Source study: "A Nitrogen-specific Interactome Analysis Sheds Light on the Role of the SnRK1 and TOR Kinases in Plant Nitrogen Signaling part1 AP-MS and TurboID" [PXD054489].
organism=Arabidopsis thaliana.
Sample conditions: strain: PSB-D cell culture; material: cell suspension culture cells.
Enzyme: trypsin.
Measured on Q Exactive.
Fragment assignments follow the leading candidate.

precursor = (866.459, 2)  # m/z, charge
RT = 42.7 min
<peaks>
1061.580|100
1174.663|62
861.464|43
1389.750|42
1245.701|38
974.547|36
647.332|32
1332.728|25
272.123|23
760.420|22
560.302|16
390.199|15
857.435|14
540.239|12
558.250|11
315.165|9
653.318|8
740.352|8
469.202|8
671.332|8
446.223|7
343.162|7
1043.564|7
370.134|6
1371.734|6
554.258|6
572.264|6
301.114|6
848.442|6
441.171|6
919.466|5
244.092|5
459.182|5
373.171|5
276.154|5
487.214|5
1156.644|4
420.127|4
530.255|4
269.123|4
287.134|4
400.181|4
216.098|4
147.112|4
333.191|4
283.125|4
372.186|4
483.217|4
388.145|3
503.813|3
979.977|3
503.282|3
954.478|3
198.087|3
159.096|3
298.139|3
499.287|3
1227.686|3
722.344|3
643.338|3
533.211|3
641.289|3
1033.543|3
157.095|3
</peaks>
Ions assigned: y1 +K at 147.112, y2 +E at 276.154, y3 +N at 390.199, y4 +L at 503.282, y5 +G at 560.302, y6 +S at 647.332, y7 +L at 760.420, y8 +T at 861.464, y9 +L at 974.547, y10 +S at 1061.580, y11 +L at 1174.663, y12 +A at 1245.701, y13 +S at 1332.728, y14 +G at 1389.750, b2 +VG at 157.095, b3 +D at 272.123, b4 +A at 343.162, b5 +G at 400.181, b6 +S at 487.214, b7 +A at 558.250, b8 +L at 671.332, y3-H2O at 372.186, y3-NH3 at 373.171, y10-H2O at 1043.564, y11-H2O at 1156.644, y12-H2O at 1227.686, y14-H2O at 1371.734, b6-H2O at 469.202, b7-H2O at 540.239, b8-H2O at 653.318, b9-H2O at 740.352, b11-H2O at 954.478, a4 at 315.165, a7 at 530.255, a8 at 643.338, internal AGS-H2O at 198.087, internal AGS at 216.098, internal NE at 244.092, internal AGSA at 287.134, internal GDAG at 301.114
Top candidate: VGDAGSALSLTLSGLNEK
Confidence in the match: 99%
Chemical formula: C73H126N20O28
Explained intensity: 84%
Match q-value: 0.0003
Neutral mass: 1730.903 Da